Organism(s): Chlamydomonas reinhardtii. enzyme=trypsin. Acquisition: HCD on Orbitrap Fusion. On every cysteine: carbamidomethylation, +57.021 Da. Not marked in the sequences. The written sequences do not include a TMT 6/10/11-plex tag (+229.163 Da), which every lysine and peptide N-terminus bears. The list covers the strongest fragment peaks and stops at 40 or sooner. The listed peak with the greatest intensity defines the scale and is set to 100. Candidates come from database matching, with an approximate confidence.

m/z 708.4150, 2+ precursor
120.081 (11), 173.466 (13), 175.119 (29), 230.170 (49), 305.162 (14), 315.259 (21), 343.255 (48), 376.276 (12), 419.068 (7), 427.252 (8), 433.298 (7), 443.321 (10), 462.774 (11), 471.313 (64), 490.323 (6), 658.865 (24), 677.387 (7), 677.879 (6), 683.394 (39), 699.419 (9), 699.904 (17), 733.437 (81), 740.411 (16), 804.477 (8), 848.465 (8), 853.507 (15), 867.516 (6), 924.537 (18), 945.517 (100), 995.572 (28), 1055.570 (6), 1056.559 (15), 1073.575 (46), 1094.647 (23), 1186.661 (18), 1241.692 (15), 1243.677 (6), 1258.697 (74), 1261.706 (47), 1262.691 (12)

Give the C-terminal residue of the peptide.
Arginine, R.

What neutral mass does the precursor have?
In daltons, 1414.815, from (m/z − 1.00728) × 2.

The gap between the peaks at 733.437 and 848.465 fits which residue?
The two peaks differ by 115.028; this matches aspartate (D), residue mass 115.027.

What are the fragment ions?
- y1+, 175.119
- y7+, 733.437
- y8+, 848.465
- y9+, 945.517
- y10+, 1073.575
- b1+, 343.255
- b2+, 471.313
- b4+, 683.394
- b5+, 740.411
- b6+, 853.507
- b7+, 924.537
- b8+, 995.572
- b9+, 1094.647
- y2-NH3+, 305.162
- y10-H2O+, 1055.570
- y10-NH3+, 1056.559
- a1+, 315.259
- a2+, 443.321
- prec-NH3++, 699.904
- Imm-F, 120.081
- whole tag, 230.170

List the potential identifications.
- LQPDGLAAVFR (confidence 99%)

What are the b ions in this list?
b1, b2, b4, b5, b6, b7, b8 and b9.

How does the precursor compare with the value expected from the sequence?
The deviation from the calculated m/z of 708.4140 is +1.3 ppm.